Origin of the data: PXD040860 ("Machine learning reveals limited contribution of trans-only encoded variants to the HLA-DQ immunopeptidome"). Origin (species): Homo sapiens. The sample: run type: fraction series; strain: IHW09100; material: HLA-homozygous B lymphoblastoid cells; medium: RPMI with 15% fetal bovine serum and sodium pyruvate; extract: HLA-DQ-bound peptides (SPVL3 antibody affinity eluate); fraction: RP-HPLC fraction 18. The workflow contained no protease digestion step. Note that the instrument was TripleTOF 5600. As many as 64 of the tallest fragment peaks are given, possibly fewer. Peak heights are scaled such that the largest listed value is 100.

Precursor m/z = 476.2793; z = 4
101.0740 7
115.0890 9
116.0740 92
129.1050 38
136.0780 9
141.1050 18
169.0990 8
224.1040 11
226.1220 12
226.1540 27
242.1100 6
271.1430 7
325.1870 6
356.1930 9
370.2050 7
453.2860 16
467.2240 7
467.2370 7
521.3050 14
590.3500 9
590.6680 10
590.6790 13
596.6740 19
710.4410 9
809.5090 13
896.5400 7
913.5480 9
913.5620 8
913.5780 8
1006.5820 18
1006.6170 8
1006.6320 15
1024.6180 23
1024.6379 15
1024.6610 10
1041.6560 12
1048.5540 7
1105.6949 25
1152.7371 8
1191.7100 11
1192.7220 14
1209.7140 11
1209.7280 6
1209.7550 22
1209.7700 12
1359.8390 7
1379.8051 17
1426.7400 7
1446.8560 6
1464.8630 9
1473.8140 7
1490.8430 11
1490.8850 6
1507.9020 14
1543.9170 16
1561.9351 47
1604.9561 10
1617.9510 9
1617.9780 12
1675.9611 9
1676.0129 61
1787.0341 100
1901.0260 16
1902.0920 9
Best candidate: APKGVNVRIAVSKPSGPQP (0.90)
Mods: none; Formula: C84H144N26O24; Calculated mass: 1901.0847 Da; Mass error: +1.8 ppm; Bonds covered: 7 of 18; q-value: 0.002; Protein's organism: Homo sapiens
What each peak is:
b18+	1787.0341
b16+	1561.9351
b11+	1105.6949
a2+	141.1050
b5+	453.2860
b16-H2O+	1543.9170
b16+++	521.3050
b12+	1192.7220
y2-H2O+	226.1220
b2+	169.0990
b10+	1006.6170
internal GVN	271.1430
y5-H2O+	467.2240
b7-NH3++	325.1870